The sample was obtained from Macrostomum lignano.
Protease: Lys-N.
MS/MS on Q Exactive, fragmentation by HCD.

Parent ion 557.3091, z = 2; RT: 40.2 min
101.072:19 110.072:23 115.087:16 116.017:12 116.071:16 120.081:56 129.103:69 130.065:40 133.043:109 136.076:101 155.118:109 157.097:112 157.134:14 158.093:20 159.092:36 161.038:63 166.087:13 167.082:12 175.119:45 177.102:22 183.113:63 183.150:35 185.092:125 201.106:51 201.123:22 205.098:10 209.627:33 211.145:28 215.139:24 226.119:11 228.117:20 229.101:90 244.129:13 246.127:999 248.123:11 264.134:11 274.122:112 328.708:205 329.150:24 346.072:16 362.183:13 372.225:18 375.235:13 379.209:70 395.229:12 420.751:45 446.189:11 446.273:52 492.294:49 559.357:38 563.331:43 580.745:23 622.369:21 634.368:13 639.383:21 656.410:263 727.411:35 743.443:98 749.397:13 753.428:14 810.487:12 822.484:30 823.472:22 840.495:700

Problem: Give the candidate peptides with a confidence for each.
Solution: C(+57.02)LPSPLARSL (99%)

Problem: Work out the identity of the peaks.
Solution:
- y3, 375.235
- y4, 446.273
- y5, 559.357
- y6, 656.410
- y6^2+, 328.708
- y7, 743.443
- y7^2+, 372.225
- y8, 840.495
- y8^2+, 420.751
- b2, 274.122
- y2-H2O, 201.123
- y6-NH3, 639.383
- y8-H2O, 822.484
- y8-NH3, 823.472
- a1, 133.043
- a2, 246.127
- internal PS-CO, 157.097
- internal PS-H2O, 167.082
- internal LP-CO, 183.150
- internal PS, 185.092
- internal LP, 211.145
- internal LPSP, 395.229
- internal PSPLAR, 622.369

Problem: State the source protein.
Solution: Uncharacterized protein (BOX15_Mlig034071g1, A0A267DDS7), residues 183 to 192; it is shared, with other genes numbering 2.

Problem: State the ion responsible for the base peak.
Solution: The peak at m/z 246.127 is assigned to a2, which represents the first 2 residues (CL), charge 1+, minus CO.

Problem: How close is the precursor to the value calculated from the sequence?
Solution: Theory gives m/z 557.3079; the error is then +2.2 ppm.

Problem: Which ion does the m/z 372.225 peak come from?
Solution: At m/z 372.225 the ion is y7^2+, which denotes the last 7 residues (SPLARSL), charge 2+.